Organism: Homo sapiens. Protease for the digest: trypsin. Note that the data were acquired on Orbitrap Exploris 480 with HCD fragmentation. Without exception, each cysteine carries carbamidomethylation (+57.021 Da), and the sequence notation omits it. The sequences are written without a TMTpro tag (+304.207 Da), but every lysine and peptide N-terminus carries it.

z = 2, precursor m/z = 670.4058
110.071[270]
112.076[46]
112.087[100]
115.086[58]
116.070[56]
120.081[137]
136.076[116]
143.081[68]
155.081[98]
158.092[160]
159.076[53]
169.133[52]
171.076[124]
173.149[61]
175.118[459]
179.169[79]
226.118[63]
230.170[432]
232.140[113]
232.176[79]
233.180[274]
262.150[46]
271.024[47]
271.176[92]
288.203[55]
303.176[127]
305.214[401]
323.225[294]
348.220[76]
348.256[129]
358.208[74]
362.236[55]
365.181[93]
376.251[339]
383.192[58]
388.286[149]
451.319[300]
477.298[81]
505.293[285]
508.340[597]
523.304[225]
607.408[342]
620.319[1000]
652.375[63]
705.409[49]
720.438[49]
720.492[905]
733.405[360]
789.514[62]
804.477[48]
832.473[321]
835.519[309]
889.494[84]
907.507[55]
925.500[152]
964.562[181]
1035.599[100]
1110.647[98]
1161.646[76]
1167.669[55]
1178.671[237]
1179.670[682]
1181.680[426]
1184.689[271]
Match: AEDLVGK
P(correct): 99%
Mods: only the fixed ones
Theoretical neutral mass: 1338.8004 Da
Precursor mass error: -2.5 ppm
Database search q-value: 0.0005
Measured neutral mass: 1338.797 Da
Residues the ladder does not order: none
Annotation: {"451.319": "y1", "508.340": "y2", "607.408": "y3", "720.492": "y4", "835.519": "y5", "964.562": "y6", "376.251": "b1", "505.293": "b2", "620.319": "b3", "733.405": "b4", "832.473": "b5", "889.494": "b6", "348.256": "a1", "477.298": "a2", "705.409": "a4", "804.477": "a5", "305.214": "tag ion"}